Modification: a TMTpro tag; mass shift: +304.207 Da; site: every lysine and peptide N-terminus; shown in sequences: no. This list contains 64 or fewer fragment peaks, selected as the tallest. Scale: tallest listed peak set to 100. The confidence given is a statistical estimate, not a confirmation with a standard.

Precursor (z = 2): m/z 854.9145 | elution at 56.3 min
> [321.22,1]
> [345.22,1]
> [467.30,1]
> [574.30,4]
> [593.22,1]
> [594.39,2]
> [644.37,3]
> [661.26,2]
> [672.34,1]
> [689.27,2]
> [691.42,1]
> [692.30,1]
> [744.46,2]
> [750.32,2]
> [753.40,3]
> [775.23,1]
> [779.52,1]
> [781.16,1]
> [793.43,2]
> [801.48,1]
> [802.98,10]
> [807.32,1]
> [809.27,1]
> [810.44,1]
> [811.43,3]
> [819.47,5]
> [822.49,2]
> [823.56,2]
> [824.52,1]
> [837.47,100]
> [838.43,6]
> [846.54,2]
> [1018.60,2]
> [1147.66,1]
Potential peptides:
1. EQIQDVEDQDVS - highly likely, 90%
Modifications: only the fixed ones; Monoisotopic mass: 1707.8124 Da; Error: +1.2 ppm; Neutral mass: 1707.814 Da
Peak annotations: no assignments

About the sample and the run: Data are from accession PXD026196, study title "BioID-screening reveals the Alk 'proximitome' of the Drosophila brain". Sampled organism(s): Drosophila melanogaster. Sample conditions: material: larval brain; extract: streptavidin pull-down of biotinylated proteins. The proteins were cleaved with trypsin. For these measurements the instrument was Orbitrap Fusion Lumos and fragmentation was done by CID. Fragment tolerance: 0.5 m/z.